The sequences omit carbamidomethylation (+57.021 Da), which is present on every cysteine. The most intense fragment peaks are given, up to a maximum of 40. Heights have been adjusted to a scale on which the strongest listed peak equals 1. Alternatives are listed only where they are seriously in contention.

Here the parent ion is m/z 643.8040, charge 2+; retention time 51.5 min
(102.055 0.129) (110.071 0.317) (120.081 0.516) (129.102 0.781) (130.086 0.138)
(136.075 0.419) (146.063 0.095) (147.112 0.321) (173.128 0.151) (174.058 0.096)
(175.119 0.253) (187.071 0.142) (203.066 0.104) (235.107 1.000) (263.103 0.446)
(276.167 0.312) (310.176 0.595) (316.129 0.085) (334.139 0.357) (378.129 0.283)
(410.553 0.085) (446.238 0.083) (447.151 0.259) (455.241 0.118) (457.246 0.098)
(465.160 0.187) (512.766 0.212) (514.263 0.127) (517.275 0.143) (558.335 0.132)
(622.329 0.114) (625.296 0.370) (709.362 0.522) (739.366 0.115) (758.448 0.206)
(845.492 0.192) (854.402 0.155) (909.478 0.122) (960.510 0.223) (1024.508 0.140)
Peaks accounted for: {"147.112": "y(1)", "622.329": "y(5)", "709.362": "y(6)", "909.478": "y(8)", "455.241": "y(8)++", "1024.508": "y(9)", "263.103": "b(2)", "378.129": "b(3)", "465.160": "b(4)", "129.102": "y(1)-H2O", "130.086": "y(1)-NH3", "558.335": "y(5)-CH4SO", "758.448": "y(7)-CH4SO", "446.238": "y(8)-H2O++", "960.510": "y(9)-CH4SO", "447.151": "b(4)-H2O", "235.107": "a(2)", "203.066": "int DS", "120.081": "immonium F"}
Top hit: DFDSISATM[Oxidation]RK, probability 0.99
Mods: oxidation on M9; Molecular formula: C53H87N15O20S; Precursor mass error: -3.0 ppm; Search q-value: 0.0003

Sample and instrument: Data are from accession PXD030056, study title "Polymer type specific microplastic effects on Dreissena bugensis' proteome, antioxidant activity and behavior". Sampled organism(s): Dreissena rostriformis bugensis. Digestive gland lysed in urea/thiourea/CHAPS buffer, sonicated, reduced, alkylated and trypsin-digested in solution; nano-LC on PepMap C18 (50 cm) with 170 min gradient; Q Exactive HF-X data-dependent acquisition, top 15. Recorded for this sample: material: digestive gland. Cleaved with trypsin. Spectra from Q Exactive HF-X.